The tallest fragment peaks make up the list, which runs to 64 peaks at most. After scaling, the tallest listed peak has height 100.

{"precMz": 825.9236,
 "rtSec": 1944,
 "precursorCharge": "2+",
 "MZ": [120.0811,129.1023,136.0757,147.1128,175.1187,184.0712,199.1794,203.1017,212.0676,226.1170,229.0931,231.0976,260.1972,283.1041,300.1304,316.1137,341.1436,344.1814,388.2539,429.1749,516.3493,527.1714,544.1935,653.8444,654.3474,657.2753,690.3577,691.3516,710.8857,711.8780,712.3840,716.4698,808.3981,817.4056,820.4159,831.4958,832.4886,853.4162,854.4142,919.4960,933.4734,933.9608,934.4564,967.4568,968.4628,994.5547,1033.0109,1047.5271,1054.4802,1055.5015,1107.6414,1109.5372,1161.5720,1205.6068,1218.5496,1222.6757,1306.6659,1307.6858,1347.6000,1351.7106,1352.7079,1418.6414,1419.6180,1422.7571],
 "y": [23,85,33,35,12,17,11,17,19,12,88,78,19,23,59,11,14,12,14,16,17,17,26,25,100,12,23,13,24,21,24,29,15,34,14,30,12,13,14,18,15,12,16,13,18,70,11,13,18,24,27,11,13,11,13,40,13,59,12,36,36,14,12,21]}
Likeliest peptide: NNAEDIYDSLKQLK (0.99)
Formula: C71H115N19O26; Precursor error: +4.0 ppm; Matched intensity: 52%; Cleavages seen: 11 of 13; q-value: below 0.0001; Protein: ABC-1 domain-containing protein (Celly_3162, F0RE24); Neutral mass: 1649.833 Da; Order not fixed by the main ion series: S9-L10
Peaks accounted for:
y1-H2O 129.1023
immonium Y 136.0757
y1 147.1128
b2-NH3 212.0676
b2 229.0931
y2 260.1972
b3-NH3 283.1041
b3 300.1304
internal AED 316.1137
y3 388.2539
b4 429.1749
y4 516.3493
b5-NH3 527.1714
b5 544.1935
b6 657.2753
y12++ 711.8780
y12++ isotope 712.3840
y6 716.4698
precursor-NH3++ 817.4056
y7 831.4958
y8 994.5547
y9 1107.6414
y10 1222.6757
y11 1351.7106
y11 isotope 1352.7079
y12 1422.7571

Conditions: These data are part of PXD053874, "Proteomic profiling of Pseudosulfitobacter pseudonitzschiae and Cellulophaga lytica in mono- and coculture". Organisms in this study: Cellulophaga lytica and Pseudosulfitobacter pseudonitzschiae. Sample details: material: cells from agar colonies; medium: RMAR agar (1.2% agar). Peptides were generated by digestion with trypsin. The instrument in this experiment was Orbitrap Exploris 480; ions were fragmented by HCD.